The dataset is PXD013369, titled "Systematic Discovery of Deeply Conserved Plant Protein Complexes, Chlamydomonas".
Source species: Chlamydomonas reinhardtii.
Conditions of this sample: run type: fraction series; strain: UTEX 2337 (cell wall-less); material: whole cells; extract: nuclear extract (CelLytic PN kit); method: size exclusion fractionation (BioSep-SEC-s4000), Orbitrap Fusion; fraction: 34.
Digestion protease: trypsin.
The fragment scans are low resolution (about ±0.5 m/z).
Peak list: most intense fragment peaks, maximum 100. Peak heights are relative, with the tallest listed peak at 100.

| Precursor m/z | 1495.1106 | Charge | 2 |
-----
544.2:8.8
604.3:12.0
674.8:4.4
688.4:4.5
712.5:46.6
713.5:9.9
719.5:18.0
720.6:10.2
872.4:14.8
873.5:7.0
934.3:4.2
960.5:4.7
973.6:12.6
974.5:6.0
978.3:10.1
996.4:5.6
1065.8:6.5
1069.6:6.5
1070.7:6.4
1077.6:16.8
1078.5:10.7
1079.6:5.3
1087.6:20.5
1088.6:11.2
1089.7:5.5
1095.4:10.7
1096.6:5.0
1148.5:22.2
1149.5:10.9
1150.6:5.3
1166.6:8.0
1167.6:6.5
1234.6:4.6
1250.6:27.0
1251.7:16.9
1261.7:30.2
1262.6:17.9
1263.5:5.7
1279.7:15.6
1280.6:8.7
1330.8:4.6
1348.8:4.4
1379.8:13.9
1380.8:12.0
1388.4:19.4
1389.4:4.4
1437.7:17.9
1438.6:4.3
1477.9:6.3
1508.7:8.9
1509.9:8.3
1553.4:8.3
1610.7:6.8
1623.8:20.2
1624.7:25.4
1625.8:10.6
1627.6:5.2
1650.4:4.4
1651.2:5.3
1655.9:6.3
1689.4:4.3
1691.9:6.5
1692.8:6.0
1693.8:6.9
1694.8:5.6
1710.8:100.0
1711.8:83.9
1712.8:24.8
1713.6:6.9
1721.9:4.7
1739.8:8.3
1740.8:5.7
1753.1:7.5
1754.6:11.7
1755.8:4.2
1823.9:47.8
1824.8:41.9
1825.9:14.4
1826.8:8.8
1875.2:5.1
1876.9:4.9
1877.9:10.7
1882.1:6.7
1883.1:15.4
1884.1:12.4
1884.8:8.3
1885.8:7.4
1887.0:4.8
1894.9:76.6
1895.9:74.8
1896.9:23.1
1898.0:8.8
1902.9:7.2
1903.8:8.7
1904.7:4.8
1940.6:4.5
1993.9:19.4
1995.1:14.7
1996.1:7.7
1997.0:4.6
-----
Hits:
  TLC(cam)GGDTC(cam)MVALSDEEYNTC(cam)PAFYSK [almost certain]
Mods: carbamidomethylation on C3, carbamidomethylation on C8 and carbamidomethylation on C20 | Mass error: -7.3 ppm | Matched intensity: 72% | Cleavages seen: 15 of 25 | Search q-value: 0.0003 | From protein: Uncharacterized protein (CHLRE_08g368800v5, A0A2K3DH42) | Species: Chlamydomonas reinhardtii
Marked peaks: 544.2 (y4), 604.3 (b6), 712.5 (y6), 713.5 (y6 13C), 872.4 (y7), 873.5 (y7 13C), 973.6 (y8), 974.5 (y8 13C), 978.3 (b9-H2O), 996.4 (b9), 1069.6 (y9-H2O), 1077.6 (b10-H2O), 1078.5 (b10-H2O 13C), 1087.6 (y9), 1088.6 (y9 13C), 1095.4 (b10), 1096.6 (b10 13C), 1148.5 (b11-H2O), 1149.5 (b11-H2O 13C), 1166.6 (b11), 1167.6 (b11 13C), 1250.6 (y10), 1261.7 (b12-H2O), 1262.6 (b12-H2O 13C), 1279.7 (b12), 1280.6 (b12 13C), 1348.8 (b13-H2O), 1379.8 (y11), 1380.8 (y11 13C), 1388.4 (y24 2+), 1508.7 (y12), 1509.9 (y12 13C), 1610.7 (b15), 1623.8 (y13), 1624.7 (y13 13C), 1693.8 (y14-NH3), 1694.8 (y14-NH3 13C), 1710.8 (y14), 1711.8 (y14 13C), 1721.9 (b16-H2O), 1739.8 (b16), 1740.8 (b16 13C), 1823.9 (y15), 1824.8 (y15 13C), 1876.9 (y16-H2O), 1877.9 (y16-NH3), 1894.9 (y16), 1895.9 (y16 13C), 1902.9 (b17), 1903.8 (b17 13C), 1993.9 (y17), 1995.1 (y17 13C)